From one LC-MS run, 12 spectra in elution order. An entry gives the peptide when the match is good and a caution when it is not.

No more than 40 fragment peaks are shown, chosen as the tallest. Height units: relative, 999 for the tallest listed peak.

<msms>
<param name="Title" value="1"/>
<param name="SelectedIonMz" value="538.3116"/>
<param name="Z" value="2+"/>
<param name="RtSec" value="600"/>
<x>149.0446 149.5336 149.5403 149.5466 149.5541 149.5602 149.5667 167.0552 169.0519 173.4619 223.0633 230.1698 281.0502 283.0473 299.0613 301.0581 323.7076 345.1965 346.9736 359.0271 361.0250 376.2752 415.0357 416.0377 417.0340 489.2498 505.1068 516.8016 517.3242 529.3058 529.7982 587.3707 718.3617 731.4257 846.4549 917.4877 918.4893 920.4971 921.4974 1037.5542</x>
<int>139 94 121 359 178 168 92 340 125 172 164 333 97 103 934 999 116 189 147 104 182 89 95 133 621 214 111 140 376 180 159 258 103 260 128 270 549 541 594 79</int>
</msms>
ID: [TMT6plex]-DGSPGGK[TMT6plex]
Posterior probability: 75%
Alternative assignments: -
Observed mass: 1074.609 Da
Labelled peaks:
230.1698  cleaved tag
345.1965  b1
376.2752  y1
489.2498  b3
529.3058  precursor-H2O++
529.7982  precursor-NH3++
587.3707  y4
731.4257  y6

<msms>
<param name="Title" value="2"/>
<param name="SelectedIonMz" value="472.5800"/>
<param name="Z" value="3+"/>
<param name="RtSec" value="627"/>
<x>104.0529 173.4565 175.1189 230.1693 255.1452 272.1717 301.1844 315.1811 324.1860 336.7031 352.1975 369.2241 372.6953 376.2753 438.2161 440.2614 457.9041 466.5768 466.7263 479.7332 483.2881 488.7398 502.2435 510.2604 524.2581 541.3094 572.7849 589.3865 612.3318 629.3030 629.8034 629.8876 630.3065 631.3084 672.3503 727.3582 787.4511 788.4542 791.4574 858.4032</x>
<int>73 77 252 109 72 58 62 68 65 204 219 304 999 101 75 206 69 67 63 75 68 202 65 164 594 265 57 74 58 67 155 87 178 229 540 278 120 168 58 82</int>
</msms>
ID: [TMT6plex]-NREDMTAPPR
Posterior probability: 99%
Alternative assignments: -
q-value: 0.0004
Observed mass: 1414.718 Da
Labelled peaks:
104.0529  immonium M
175.1189  y1
230.1693  cleaved tag
255.1452  y2-NH3
272.1717  y2
315.1811  b3++
352.1975  y3-NH3
369.2241  y3
372.6953  b4++
438.2161  b5++
440.2614  y4
466.5768  precursor-H2O+++
479.7332  b6-H2O++
483.2881  b2-NH3
488.7398  b6++
524.2581  b7++
541.3094  y5
572.7849  b8++
612.3318  b3-NH3
672.3503  y6
727.3582  b4-NH3
858.4032  b5-NH3

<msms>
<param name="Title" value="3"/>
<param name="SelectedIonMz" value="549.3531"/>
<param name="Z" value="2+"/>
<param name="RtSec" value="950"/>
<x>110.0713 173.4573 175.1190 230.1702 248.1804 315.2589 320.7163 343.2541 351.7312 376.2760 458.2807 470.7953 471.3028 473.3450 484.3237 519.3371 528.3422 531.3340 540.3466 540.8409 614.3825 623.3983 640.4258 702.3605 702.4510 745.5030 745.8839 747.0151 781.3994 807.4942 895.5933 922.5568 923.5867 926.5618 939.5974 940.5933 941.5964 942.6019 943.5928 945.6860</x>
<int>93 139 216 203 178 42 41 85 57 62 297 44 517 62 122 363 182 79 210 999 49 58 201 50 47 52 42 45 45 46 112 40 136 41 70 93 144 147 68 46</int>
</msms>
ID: [TMT6plex]-LDRPLVR
Posterior probability: 85%
Alternative assignments: -
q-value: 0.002
Observed mass: 1096.692 Da
Labelled peaks:
175.1190  y1
230.1702  cleaved tag
315.2589  a1
320.7163  y5++
343.2541  b1
458.2807  b2
484.3237  y4
540.3466  precursor-H2O++
540.8409  precursor-NH3++
614.3825  b3
623.3983  y5-NH3
640.4258  y5
807.4942  b5-NH3
895.5933  a6
923.5867  b6

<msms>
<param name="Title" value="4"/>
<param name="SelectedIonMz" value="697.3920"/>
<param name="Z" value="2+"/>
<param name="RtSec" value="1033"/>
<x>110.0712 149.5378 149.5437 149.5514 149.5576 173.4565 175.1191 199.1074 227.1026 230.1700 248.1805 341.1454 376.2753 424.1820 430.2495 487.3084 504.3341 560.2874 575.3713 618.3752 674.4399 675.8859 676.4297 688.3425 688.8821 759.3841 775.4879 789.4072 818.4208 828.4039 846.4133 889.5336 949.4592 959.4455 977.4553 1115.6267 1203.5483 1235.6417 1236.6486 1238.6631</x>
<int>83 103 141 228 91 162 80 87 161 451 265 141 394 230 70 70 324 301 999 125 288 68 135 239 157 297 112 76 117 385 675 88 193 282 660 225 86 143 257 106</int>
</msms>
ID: [TMT6plex]-AEMVETQK[TMT6plex]
Posterior probability: 90%
Alternative assignments: -
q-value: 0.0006
Observed mass: 1392.769 Da
Labelled peaks:
230.1700  cleaved tag
376.2753  y1
430.2495  b2
487.3084  y2-NH3
504.3341  y2
688.8821  precursor-NH3++
789.4072  b5
Probable co-eluting peptide: [TMT6plex]-NTDQASMPENTVAQK[TMT6plex], 3+, precursor 698.03. Ions: b3 560.2874, y3 575.3713, y4 674.4399, b4 688.3425, b5 759.3841, y5 775.4879, b6 846.4133, y6 889.5336, b7 977.4553, y8 1115.6267, b9 1203.5483

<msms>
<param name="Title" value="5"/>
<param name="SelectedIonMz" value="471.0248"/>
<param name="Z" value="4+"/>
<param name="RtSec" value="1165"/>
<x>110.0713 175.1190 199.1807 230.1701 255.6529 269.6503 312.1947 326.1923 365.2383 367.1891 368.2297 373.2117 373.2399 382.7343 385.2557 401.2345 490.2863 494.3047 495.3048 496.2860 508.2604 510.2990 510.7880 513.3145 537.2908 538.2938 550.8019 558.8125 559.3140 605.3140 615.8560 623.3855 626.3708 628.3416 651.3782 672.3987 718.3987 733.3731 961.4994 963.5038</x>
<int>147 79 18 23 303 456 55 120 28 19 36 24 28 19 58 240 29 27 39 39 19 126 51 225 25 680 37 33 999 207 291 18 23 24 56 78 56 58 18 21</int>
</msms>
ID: [TMT6plex]-AGLIFMPGTIQM[Oxidation]K[TMT6plex]
Posterior probability: 45%
Alternative assignments: -
Observed mass: 1880.070 Da
Labelled peaks:
230.1701  cleaved tag
326.1923  y3++
382.7343  y4++
510.2990  y7++
651.3782  y3

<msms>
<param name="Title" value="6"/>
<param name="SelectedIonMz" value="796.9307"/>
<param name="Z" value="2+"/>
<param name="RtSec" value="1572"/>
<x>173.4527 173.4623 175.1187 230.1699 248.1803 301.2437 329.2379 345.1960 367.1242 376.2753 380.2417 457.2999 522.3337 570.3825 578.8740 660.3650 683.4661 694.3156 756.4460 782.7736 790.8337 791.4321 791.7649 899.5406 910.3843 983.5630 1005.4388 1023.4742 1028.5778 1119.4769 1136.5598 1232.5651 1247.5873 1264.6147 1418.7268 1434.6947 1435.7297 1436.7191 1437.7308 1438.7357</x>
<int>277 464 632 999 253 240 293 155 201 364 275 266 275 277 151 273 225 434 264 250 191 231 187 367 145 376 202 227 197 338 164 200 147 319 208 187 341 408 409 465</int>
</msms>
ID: [TMT6plex]-VQILTDEQFDR
Posterior probability: 99%
Alternative assignments: -
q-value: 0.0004
Observed mass: 1591.847 Da
Labelled peaks:
175.1187  y1
230.1699  cleaved tag
301.2437  a1
329.2379  b1
457.2999  b2
570.3825  b3
683.4661  b4
694.3156  y5
899.5406  b6
910.3843  y7
1023.4742  y8
1028.5778  b7
1136.5598  y9
1247.5873  y10-NH3
1264.6147  y10
1418.7268  b10

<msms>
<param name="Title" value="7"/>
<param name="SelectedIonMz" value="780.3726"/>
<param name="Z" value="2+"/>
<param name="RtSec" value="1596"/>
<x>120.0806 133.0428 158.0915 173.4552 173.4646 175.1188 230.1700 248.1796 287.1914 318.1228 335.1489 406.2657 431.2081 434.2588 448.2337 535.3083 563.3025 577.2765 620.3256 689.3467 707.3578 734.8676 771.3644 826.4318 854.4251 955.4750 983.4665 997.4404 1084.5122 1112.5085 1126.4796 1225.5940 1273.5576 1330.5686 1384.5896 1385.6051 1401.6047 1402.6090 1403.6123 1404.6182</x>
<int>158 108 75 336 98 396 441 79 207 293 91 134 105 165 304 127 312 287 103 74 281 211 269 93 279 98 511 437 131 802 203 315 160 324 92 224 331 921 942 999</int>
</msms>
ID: [TMT6plex]-GFEGSFEELC[Carbamidomethyl]R
Posterior probability: 99%
Alternative assignments: -
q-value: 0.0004
Observed mass: 1558.731 Da
Labelled peaks:
120.0806  immonium F
133.0428  immonium C(cam)
158.0915  y1-NH3
175.1188  y1
230.1700  cleaved tag
287.1914  b1
318.1228  y2-NH3
335.1489  y2
406.2657  a2
431.2081  y3-NH3
434.2588  b2
448.2337  y3
535.3083  a3
563.3025  b3
577.2765  y4
620.3256  b4
689.3467  b5-H2O
707.3578  b5
771.3644  precursor-H2O++
826.4318  a6
854.4251  b6
955.4750  a7
983.4665  b7
997.4404  y8
1084.5122  a8
1112.5085  b8
1126.4796  y9
1225.5940  b9
1273.5576  y10

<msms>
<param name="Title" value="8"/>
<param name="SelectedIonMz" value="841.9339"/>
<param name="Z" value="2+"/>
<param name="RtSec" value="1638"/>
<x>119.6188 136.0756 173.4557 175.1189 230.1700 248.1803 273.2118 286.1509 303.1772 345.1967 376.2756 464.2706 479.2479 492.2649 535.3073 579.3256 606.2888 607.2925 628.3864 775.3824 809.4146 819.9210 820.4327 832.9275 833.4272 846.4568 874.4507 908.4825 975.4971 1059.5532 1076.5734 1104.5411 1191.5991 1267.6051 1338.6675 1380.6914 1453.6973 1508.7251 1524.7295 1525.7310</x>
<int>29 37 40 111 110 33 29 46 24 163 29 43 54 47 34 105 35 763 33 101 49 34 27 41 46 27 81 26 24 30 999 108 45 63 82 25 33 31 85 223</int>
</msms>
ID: [TMT6plex]-DFDPAVTEYIQR
Posterior probability: 99%
Alternative assignments: -
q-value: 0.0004
Observed mass: 1681.853 Da
Labelled peaks:
136.0756  immonium Y
175.1189  y1
230.1700  cleaved tag
286.1509  y2-NH3
303.1772  y2
345.1967  b1
464.2706  a2
492.2649  b2
579.3256  y4
607.2925  b3
775.3824  b5
809.4146  y6
832.9275  precursor-H2O++
833.4272  precursor-NH3++
846.4568  a6
874.4507  b6
908.4825  y7
975.4971  b7
1059.5532  y9-NH3
1076.5734  y9
1104.5411  b8
1191.5991  y10
1267.6051  b9
1338.6675  y11
1380.6914  b10

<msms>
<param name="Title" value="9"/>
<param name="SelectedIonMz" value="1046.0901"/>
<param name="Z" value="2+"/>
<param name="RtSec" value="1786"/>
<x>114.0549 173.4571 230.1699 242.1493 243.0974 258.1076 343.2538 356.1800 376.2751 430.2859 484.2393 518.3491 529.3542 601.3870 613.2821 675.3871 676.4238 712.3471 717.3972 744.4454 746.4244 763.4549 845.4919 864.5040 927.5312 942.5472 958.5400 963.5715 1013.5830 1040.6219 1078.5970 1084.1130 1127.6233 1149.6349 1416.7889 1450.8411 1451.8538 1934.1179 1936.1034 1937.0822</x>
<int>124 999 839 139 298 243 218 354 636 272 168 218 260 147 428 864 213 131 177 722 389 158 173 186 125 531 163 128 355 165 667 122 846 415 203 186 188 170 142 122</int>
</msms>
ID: [TMT6plex]-LSVFSTVDAPVAPSDK[TMT6plex]
Posterior probability: 99%
Alternative assignments: -
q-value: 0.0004
Observed mass: 2090.166 Da
Labelled peaks:
230.1699  cleaved tag
343.2538  b1
376.2751  y1
430.2859  b2
529.3542  b3
675.3871  y4
676.4238  b4
746.4244  y5
763.4549  b5
845.4919  y6
864.5040  b6
942.5472  y7
963.5715  b7
1013.5830  y8
1078.5970  b8
1149.6349  b9
1416.7889  b12

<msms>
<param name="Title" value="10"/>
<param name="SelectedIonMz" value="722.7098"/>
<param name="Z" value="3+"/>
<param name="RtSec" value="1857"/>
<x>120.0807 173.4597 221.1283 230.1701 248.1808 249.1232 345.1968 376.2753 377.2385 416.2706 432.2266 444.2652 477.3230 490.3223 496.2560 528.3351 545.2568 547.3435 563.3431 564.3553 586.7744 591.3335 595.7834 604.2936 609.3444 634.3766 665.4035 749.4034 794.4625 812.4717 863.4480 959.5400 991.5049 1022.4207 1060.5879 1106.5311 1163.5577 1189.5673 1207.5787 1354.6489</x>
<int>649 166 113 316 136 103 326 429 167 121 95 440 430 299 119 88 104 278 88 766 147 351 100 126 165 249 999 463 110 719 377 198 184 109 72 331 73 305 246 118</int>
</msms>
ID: [TMT6plex]-FLGSDNQDTFFTSTK[TMT6plex]
Posterior probability: 99%
Alternative assignments: -
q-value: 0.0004
Observed mass: 2165.108 Da
Labelled peaks:
120.0807  immonium F
221.1283  internal-TF-CO
230.1701  cleaved tag
249.1232  internal-TF
376.2753  y1
377.2385  b1
477.3230  y2
490.3223  b2
547.3435  b3
564.3553  y3
634.3766  b4
665.4035  y4
749.4034  b5
794.4625  y5-H2O
812.4717  y5
863.4480  b6
959.5400  y6
991.5049  b7
1060.5879  y7
1106.5311  b8
1189.5673  b9-H2O
1207.5787  b9
1354.6489  b10

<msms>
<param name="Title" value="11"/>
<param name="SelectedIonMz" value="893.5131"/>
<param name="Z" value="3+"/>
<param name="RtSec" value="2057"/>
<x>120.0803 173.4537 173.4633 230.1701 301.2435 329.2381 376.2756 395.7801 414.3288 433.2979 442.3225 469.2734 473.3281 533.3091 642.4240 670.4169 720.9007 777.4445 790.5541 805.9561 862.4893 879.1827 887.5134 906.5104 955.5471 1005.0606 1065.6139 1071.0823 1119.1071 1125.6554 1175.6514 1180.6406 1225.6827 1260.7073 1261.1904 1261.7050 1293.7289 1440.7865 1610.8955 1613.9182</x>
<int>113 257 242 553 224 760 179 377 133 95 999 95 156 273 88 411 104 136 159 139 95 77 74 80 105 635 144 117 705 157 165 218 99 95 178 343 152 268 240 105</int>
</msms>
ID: [TMT6plex]-VLPMPTSIGIFLDC[Carbamidomethyl]DK[TMT6plex]GK[TMT6plex]
Posterior probability: 99%
Alternative assignments: -
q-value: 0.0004
Observed mass: 2677.517 Da
Labelled peaks:
120.0803  immonium F
230.1701  cleaved tag
301.2435  a1
329.2381  b1
376.2756  y1
395.7801  y3++
414.3288  a2
433.2979  y2
442.3225  b2
533.3091  y5++
642.4240  a4
670.4169  b4
720.9007  y8++
777.4445  y9++
790.5541  y3
805.9561  y10++
862.4893  y11++
887.5134  precursor-H2O+++
955.5471  b7
1005.0606  y14++
1065.6139  y5
1119.1071  y16++
1125.6554  b9
1175.6514  y17++
1180.6406  y6
1293.7289  y7
1440.7865  y8
1610.8955  y10
1613.9182  b13

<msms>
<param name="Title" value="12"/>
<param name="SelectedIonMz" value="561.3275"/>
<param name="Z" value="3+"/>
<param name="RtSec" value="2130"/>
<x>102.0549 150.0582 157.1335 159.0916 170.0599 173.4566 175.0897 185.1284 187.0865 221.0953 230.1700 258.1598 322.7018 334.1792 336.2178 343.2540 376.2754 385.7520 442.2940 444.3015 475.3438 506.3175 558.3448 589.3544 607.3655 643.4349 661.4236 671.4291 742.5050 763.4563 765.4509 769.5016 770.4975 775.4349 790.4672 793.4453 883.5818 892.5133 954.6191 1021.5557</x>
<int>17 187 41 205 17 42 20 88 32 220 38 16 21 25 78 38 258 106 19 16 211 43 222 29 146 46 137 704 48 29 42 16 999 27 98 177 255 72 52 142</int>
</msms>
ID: [TMT6plex]-LYTWVEWVK[TMT6plex]
Posterior probability: 99%
Alternative assignments: -
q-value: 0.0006
Observed mass: 1680.961 Da
Labelled peaks:
102.0549  immonium E
159.0916  immonium W
230.1700  cleaved tag
322.7018  y3-NH3++
343.2540  b1
376.2754  y1
475.3438  y2
506.3175  b2
589.3544  b3-H2O
607.3655  b3
661.4236  y3
765.4509  a4
775.4349  b4-H2O
790.4672  y4
793.4453  b4
892.5133  b5
1021.5557  b6

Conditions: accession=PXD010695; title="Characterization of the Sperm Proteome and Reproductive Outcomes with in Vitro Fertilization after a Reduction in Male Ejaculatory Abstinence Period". The sample was taken from Homo sapiens. Conditions of this sample: material: sperm from semen; clinical group: normal. Proteins were digested with trypsin. Fragmentation: HCD; instrument: Orbitrap Fusion.